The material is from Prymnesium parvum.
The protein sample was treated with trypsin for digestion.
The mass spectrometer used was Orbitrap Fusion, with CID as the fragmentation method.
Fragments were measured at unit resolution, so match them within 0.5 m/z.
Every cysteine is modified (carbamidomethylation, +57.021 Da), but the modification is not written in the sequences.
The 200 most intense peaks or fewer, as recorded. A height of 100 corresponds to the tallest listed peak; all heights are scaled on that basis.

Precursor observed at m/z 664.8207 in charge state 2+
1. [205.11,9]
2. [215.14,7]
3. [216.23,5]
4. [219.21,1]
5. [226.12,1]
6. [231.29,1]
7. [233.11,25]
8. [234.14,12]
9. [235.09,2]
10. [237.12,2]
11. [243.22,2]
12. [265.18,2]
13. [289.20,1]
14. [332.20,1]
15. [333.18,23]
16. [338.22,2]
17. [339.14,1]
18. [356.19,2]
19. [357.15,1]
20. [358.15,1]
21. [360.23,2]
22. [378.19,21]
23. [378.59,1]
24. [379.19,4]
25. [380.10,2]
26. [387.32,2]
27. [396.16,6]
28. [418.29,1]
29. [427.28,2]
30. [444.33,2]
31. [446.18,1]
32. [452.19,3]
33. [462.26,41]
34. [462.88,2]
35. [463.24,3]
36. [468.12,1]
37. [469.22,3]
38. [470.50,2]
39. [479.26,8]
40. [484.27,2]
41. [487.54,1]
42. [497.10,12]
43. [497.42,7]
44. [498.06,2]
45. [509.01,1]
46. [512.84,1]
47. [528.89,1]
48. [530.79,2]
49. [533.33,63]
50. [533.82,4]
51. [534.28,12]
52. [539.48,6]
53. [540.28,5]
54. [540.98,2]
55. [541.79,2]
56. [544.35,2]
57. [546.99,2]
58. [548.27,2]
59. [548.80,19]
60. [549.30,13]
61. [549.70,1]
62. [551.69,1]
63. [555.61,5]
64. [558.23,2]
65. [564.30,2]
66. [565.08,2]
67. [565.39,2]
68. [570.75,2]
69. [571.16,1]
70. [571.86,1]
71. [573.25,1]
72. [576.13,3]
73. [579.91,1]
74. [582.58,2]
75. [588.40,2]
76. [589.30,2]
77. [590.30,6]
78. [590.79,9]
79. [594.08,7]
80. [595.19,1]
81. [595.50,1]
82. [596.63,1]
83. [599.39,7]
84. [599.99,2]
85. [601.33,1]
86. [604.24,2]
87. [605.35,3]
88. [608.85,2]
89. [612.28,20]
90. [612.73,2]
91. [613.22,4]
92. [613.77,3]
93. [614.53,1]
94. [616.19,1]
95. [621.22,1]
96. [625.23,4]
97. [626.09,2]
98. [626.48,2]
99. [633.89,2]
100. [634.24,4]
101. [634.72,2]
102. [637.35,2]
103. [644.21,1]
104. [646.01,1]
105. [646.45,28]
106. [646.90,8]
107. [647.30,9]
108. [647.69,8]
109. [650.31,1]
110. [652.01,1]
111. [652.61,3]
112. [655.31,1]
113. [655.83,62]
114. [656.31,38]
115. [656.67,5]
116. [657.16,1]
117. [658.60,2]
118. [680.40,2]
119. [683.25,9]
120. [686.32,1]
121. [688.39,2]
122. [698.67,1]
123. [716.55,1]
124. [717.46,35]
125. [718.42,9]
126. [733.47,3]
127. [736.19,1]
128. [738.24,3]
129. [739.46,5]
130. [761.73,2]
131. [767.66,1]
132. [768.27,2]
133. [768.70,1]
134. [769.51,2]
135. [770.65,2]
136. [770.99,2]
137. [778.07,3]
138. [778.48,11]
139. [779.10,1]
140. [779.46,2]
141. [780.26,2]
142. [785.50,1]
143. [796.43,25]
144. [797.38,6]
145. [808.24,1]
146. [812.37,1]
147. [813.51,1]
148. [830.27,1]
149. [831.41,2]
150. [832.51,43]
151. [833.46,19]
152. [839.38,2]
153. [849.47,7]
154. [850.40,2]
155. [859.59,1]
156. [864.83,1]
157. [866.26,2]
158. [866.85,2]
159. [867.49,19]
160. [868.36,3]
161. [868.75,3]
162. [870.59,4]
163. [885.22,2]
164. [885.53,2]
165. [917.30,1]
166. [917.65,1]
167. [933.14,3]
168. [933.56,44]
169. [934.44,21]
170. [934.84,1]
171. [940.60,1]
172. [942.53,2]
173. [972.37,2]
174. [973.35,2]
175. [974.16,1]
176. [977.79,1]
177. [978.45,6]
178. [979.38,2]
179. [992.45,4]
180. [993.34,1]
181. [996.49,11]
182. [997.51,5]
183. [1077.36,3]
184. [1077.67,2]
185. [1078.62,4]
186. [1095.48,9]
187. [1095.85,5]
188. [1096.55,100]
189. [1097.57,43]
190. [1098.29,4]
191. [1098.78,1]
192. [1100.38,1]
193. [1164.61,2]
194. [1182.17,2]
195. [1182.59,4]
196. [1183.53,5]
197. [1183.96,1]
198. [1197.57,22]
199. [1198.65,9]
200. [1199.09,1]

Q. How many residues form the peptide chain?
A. 12 amino acid residues.

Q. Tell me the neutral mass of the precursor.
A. M = (m/z − 1.00728) × 2 = 1327.627 Da.

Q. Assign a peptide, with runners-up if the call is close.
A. MTYTDAIAEVSK - 0.99

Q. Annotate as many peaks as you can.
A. 234.14 -> y2+, 333.18 -> y3+, 462.26 -> y4+, 533.33 -> y5+, 646.45 -> y6+, 717.46 -> y7+, 832.51 -> y8+, 933.56 -> y9+, 1096.55 -> y10+, 548.80 -> y10++, 1197.57 -> y11+, 233.11 -> b2+, 396.16 -> b3+, 497.10 -> b4+, 612.28 -> b5+, 683.25 -> b6+, 796.43 -> b7+, 867.49 -> b8+, 996.49 -> b9+, 1095.48 -> b10+, 1182.59 -> b11+, 444.33 -> y4-H2O+, 1078.62 -> y10-H2O+, 215.14 -> b2-H2O+, 378.19 -> b3-H2O+, 479.26 -> b4-H2O+, 778.48 -> b7-H2O+, 849.47 -> b8-H2O+, 978.45 -> b9-H2O+, 1164.61 -> b11-H2O+, 205.11 -> a2+, 469.22 -> a4+, 655.83 -> precursor-H2O++, 718.42 -> y7+ 13C, 797.38 -> b7+ 13C, 833.46 -> y8+ 13C, 850.40 -> b8-H2O+ 13C, 868.36 -> b8+ 13C, 934.44 -> y9+ 13C, 979.38 -> b9-H2O+ 13C, 997.51 -> b9+ 13C, 1097.57 -> y10+ 13C, 1198.65 -> y11+ 13C

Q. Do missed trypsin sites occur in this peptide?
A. There are none.